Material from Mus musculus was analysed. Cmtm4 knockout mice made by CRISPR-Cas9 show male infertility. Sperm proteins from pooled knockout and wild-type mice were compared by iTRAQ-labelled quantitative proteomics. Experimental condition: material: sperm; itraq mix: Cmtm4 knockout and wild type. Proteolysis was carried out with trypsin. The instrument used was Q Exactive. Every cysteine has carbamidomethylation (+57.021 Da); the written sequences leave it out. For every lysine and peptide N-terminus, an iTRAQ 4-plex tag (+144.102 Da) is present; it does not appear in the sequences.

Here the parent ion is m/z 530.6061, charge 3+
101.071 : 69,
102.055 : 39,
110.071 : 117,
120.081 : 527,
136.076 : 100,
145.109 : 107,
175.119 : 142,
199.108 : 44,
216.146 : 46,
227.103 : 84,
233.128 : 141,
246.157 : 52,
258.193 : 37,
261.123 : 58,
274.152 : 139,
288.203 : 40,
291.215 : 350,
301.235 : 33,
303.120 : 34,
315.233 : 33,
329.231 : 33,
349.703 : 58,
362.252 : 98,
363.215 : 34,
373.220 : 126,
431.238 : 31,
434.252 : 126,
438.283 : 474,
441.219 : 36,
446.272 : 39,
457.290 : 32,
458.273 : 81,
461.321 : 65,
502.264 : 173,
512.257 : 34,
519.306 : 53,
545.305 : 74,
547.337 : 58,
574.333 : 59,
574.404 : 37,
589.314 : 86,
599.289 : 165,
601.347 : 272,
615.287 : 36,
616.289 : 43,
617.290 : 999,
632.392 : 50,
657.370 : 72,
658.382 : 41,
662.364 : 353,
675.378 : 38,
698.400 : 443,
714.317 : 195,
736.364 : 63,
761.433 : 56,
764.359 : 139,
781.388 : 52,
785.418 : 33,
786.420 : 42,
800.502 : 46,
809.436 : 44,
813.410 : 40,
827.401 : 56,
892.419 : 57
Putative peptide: EVEDFQPYFK, confident, 99%
Modifications: only the fixed ones
Monoisotopic mass: 1588.8017 Da
Mass error: -3.3 ppm
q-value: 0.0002
Protein match: Peroxiredoxin-like 2A (Prxl2a, Q9CYH2)
Residues: 109-118
Organism: Mus musculus
Order not shown by the fragments: none
Ions assigned: 101.071 Q immonium, 102.055 E immonium, 120.081 F immonium, 136.076 Y immonium, 145.109 intact tag, 233.128 int PY-CO, 246.157 a1, 261.123 int PY, 274.152 b1, 291.215 y1, 349.703 y4^2, 373.220 b2, 438.283 y2, 502.264 b3, 601.347 y3, 617.290 b4, 698.400 y4, 736.364 a5, 764.359 b5, 809.436 y5-NH3, 892.419 b6